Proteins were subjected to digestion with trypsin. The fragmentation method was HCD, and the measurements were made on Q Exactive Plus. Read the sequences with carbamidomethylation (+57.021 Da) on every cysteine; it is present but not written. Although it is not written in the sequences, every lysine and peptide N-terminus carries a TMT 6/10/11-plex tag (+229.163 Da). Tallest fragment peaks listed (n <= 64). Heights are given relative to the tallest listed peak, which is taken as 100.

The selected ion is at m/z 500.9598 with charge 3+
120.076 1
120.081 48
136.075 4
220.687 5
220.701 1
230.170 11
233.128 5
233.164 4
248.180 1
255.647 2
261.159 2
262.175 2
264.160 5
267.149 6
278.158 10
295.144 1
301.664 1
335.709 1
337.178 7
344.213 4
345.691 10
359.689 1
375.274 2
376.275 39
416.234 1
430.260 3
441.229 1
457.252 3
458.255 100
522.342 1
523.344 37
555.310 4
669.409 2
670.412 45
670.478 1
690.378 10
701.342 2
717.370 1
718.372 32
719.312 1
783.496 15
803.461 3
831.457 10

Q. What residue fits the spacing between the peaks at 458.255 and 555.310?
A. The distance between the peaks is 97.055, which fits the residue mass of proline (P), 97.053.

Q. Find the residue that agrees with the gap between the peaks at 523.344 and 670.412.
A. A difference of 147.068 is observed; it matches phenylalanine (F), residue mass 147.068.

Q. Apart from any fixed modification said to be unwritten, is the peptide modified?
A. The answer is no.

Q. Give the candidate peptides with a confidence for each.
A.
- NNPYIFFK: 0.99

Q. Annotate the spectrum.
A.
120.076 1 none
120.081 48 immonium F
136.075 4 immonium Y
220.687 5 none
220.701 1 none
230.170 11 intact tag
233.128 5 none
233.164 4 internal IF-CO
248.180 1 none
255.647 2 none
261.159 2 internal IF
262.175 2 y2++
264.160 5 none
267.149 6 internal FF-CO
278.158 10 none
295.144 1 internal FF
301.664 1 none
335.709 1 y3++
337.178 7 none
344.213 4 b1+
345.691 10 none
359.689 1 none
375.274 2 none
376.275 39 y1+
416.234 1 none
430.260 3 a2+
441.229 1 b2-NH3+
457.252 3 none
458.255 100 b2+
522.342 1 none
523.344 37 y2+
555.310 4 b3+
669.409 2 none
670.412 45 y3+
670.478 1 none
690.378 10 a4+
701.342 2 b4-NH3+
717.370 1 none
718.372 32 b4+
719.312 1 none
783.496 15 y4+
803.461 3 a5+
831.457 10 b5+

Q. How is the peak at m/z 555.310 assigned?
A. m/z 555.310 is assigned as b3+, that is, the first 3 residues (NNP), charge 1+.

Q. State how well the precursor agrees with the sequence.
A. A theoretical m/z of 500.9587 puts the error at +2.2 ppm.

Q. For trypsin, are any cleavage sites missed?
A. No, none.

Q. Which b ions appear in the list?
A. b1, b2, b3, b4 and b5.